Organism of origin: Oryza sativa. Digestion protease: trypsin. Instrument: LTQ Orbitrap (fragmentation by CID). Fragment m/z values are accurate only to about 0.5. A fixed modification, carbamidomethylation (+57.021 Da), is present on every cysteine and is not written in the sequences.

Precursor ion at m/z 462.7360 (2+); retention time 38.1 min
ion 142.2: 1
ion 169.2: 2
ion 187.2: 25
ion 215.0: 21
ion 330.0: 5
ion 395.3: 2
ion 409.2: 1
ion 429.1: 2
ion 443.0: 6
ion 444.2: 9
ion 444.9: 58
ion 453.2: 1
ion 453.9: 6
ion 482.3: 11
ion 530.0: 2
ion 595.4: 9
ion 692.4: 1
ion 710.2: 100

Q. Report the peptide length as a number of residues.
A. The peptide is 8 residues long.

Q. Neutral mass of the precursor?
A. 923.457 Da; that is (m/z − 1.00728) times 2.

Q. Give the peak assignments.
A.
187.2  a2
215.0  b2
330.0  b3
443.0  b4
453.9  parent-H2O²⁺
482.3  y4
595.4  y5
710.2  y6

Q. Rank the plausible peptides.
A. DVDLSTFK
Confidence in the match: near certain